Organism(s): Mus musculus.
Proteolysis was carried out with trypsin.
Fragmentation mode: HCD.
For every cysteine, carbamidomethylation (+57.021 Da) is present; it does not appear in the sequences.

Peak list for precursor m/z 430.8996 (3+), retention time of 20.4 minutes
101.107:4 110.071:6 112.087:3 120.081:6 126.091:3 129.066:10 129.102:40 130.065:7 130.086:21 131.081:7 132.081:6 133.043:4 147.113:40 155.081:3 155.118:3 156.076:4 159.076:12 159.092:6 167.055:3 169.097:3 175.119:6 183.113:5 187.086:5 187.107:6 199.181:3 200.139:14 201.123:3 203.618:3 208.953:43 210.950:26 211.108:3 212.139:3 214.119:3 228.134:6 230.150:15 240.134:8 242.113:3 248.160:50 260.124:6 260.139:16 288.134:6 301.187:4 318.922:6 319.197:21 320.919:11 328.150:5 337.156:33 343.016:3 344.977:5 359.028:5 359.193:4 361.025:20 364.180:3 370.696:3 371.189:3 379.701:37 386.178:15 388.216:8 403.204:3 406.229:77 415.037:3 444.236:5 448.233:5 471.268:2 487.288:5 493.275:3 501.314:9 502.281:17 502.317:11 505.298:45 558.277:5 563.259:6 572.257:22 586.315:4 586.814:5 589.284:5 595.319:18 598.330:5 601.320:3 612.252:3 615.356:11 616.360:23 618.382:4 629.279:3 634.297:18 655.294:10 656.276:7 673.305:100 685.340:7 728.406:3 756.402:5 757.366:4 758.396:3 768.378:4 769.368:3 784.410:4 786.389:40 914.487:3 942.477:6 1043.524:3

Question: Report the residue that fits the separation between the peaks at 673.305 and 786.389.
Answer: It works out to 113.084, which fits leucine or isoleucine (L/I) (residue mass 113.084).

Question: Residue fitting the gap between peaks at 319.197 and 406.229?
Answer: The gap comes to 87.032. The residue that fits is serine (S), residue mass 87.032.

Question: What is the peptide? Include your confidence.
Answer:
1. TWRNDLVSATK (firm)

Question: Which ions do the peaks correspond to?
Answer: 147.113: y1, 248.160: y2, 319.197: y3, 406.229: y4, 203.618: y4 2+, 505.298: y5, 618.382: y6, 502.281: y9 2+, 595.319: y10 2+, 288.134: b2, 444.236: b3, 558.277: b4, 673.305: b5, 337.156: b5 2+, 786.389: b6, 1043.524: b9, 129.102: y1-H2O, 130.086: y1-NH3, 230.150: y2-H2O, 301.187: y3-H2O, 388.216: y4-H2O, 487.288: y5-H2O, 493.275: y9-H2O 2+, 586.315: y10-H2O 2+, 655.294: b5-H2O, 656.276: b5-NH3, 328.150: b5-H2O 2+, 768.378: b6-H2O, 769.368: b6-NH3, 260.139: a2, 758.396: a6, 131.081: int SA-CO, 159.076: int SA, 169.097: int VS-H2O, 187.107: int VS, 242.113: int SAT-H2O, 260.124: int SAT, 359.193: int VSAT, 386.178: int RND, 572.257: int WRND, 101.107: imm. K, 112.087: imm. R-NH3, 159.092: imm. W, 586.814: y10-H2O 2+ 13C